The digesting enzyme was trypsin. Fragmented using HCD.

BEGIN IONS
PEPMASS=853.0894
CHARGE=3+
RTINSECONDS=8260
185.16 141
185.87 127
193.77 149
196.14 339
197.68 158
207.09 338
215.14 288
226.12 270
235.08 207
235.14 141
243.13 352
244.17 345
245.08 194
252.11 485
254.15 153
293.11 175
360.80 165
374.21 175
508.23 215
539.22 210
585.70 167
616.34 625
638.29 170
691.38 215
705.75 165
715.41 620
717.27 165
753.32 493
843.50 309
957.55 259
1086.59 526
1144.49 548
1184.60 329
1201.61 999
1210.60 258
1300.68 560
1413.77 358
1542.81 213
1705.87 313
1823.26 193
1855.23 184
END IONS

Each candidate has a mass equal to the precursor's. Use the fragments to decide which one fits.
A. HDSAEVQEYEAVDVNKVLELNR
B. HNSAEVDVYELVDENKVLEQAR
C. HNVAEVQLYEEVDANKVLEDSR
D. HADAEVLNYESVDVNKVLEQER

Final answer: B, HNSAEVDVYELVDENKVLEQAR. Ion types: b and y; matched: 1 for A, 18 for B, 2 for C and 1 for D.

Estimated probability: 99%
Fragment assignments:
mz,ion
215.14,internal EL-CO
235.08,b2-NH3+
243.13,internal EL
245.08,internal DE
252.11,b2+
293.11,internal YE
374.21,y3+
508.23,b9++
539.22,b5+
616.34,y5+
638.29,b6+
715.41,y6+
753.32,b7+
843.50,y7+
957.55,y8+
1086.59,y9+
1144.49,b10+
1184.60,y10-NH3+
1201.61,y10+
1210.60,y21++
1300.68,y11+
1413.77,y12+
1542.81,y13+
1705.87,y14+